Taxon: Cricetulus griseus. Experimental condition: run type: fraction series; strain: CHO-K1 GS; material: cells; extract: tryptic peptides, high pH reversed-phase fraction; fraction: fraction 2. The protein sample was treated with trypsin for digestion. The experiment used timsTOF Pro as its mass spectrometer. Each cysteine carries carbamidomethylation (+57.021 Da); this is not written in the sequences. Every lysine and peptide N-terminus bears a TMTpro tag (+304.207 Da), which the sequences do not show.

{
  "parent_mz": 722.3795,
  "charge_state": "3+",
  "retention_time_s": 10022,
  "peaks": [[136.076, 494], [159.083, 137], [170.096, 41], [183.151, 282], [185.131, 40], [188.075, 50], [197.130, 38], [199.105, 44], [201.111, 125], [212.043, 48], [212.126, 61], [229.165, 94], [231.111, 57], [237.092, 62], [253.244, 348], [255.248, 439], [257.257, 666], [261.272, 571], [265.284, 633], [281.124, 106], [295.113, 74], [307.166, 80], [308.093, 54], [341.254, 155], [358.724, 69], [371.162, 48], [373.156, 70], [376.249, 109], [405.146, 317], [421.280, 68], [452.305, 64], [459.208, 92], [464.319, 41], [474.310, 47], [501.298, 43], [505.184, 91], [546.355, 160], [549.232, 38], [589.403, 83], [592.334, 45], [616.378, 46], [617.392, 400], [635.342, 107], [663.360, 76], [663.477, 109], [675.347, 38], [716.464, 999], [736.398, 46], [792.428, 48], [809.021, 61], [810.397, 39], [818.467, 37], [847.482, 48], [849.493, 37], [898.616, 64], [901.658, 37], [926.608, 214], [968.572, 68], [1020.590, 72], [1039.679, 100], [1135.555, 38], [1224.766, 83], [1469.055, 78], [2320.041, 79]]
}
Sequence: AIGAVPLIQGEYMIPCE, high, 99%
Modifications: only the fixed ones
Error: -3.1 ppm
Intensity explained: 33%
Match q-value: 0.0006
Source protein: Cathepsin D (Ctsd, G3I4W7)
Position in protein: 310-326
Protein's organism: Cricetulus griseus
Measured neutral mass: 2164.117 Da
Termini: one end was not made by the enzyme
Order taken from the database: I2-G3, P6-L7, Q9-G10, E11-I14, C16-E17
Annotated peaks:
136.08,imm Y
308.09,y2
376.25,b1
405.15,y3
546.36,b3
589.40,a4
617.39,b4
716.46,b5
926.61,b7
1039.68,b8
1224.77,b10